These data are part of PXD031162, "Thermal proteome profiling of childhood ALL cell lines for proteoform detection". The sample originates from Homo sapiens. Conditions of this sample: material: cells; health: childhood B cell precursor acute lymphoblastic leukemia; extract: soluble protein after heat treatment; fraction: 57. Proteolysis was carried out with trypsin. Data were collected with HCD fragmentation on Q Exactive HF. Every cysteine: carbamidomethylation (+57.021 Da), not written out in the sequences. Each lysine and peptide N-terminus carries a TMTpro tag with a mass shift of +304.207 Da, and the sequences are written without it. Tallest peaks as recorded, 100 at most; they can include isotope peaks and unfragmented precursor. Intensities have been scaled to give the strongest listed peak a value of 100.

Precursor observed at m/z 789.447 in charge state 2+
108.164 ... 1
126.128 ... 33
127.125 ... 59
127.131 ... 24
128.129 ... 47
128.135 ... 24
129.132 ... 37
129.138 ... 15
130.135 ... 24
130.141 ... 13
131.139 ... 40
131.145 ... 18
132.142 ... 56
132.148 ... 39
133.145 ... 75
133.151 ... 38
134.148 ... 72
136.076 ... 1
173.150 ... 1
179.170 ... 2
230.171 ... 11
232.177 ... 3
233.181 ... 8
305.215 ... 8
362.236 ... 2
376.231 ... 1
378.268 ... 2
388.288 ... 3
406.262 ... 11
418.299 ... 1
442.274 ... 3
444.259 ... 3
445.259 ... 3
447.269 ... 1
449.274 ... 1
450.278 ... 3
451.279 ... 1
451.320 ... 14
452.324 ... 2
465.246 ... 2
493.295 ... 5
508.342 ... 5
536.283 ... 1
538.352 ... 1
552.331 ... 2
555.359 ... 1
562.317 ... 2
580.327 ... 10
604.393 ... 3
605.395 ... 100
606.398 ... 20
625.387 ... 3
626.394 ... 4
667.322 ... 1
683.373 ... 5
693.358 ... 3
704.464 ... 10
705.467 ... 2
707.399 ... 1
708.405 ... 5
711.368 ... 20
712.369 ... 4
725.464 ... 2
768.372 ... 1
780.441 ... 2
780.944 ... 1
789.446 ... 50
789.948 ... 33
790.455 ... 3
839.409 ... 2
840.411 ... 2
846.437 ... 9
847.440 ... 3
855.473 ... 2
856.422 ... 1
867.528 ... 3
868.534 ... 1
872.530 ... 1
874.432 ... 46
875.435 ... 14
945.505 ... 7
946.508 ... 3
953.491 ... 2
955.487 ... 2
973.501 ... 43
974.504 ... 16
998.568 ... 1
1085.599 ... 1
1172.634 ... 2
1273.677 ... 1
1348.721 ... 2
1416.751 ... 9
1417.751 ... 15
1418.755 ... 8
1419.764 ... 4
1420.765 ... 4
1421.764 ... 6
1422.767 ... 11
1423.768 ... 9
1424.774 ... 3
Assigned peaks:
- y3, 605.395
- reporter, 133.145
- reporter, 134.148
- reporter, 127.125
- reporter, 132.142
- parent^2+, 789.446
- reporter, 128.129
- b5, 874.432
- b6, 973.501
- reporter, 131.139
- reporter, 132.148
- reporter, 133.151
- reporter, 129.132
- reporter, 126.128
- parent^2+ iso1, 789.948
- reporter, 130.135
- reporter, 128.135
- reporter, 127.131
- b4, 711.368
- y3 iso1, 606.398
- reporter, 131.145
- b6 iso1, 974.504
- reporter, 129.138
- b5 iso1, 875.435
- y1, 451.320
- reporter, 130.141
- b1, 406.262
- y4, 704.464
- b3, 580.327
- a5, 846.437
- intact tag, 305.215
- a6, 945.505
- a4, 683.373
- y2, 508.342
- b2, 493.295
- b4 iso1, 712.369
- y5, 867.528
- parent^2+ iso2, 790.455
- b4-H2O, 693.358
- a5 iso1, 847.440
- a6 iso1, 946.508
- y4 iso1, 705.467
- y1 iso1, 452.324
- parent-H2O^2+, 780.441
- a1, 378.268
- y8, 1172.634
- b3-H2O, 562.317
- a3, 552.331
- b6-H2O, 955.487
- immonium Y, 136.076
- b5-H2O, 856.422
- y6, 998.568
- y5 iso1, 868.534
- y7, 1085.599
- parent-H2O^2+ iso1, 780.944
Match: TSSMYVPGK
Chance of being right: 0.99
Other possibilities: none
Modifications: only the fixed ones
Elemental formula: C58[13C]14H118N12[15N]4O20S
Intensity explained: 88%
Cleavages seen: 8 of 8
Precursor neutral mass: 1576.879 Da